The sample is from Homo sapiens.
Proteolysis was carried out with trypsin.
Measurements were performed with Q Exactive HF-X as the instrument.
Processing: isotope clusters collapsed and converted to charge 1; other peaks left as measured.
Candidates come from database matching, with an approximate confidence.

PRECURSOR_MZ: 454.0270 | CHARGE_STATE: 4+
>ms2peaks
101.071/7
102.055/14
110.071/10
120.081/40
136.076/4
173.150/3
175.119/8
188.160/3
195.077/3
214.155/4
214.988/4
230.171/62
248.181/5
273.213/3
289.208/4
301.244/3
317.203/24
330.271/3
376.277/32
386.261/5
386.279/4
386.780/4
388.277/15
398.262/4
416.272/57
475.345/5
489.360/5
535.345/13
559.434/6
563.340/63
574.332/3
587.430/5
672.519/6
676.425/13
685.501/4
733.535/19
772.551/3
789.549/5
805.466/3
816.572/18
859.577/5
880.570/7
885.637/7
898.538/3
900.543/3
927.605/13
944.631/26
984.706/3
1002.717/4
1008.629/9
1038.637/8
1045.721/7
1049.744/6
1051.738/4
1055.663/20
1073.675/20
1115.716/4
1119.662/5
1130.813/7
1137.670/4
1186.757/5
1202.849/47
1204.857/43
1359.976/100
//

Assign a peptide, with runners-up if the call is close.
(tmt)-SVFLEQM(ox)K(tmt)K(tmt) [0.99]

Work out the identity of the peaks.
563.34 = b3, 230.17 = intact tag, 416.27 = b2, 120.08 = immonium F, 376.28 = y1, 944.63 = y4-CH4SO, 317.20 = b1, 1073.68 = y5-CH4SO, 733.54 = y2, 816.57 = y3-CH4SO, 388.28 = a2, 102.06 = immonium E, 535.35 = a3, 676.43 = b4, 1008.63 = y4, 880.57 = y3, 101.07 = immonium Q, 1186.76 = y6-CH4SO, 1119.66 = y5-H2O, 289.21 = a1, 398.26 = b2-H2O, 1137.67 = y5, 805.47 = b5

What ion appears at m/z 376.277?
The peak at m/z 376.277 comes from y1, that is, the last residue (K), charge 1+.

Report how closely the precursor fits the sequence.
The expected m/z is 454.0270, making the error +0.1 ppm.

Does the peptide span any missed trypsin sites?
The peptide has 1, after K8.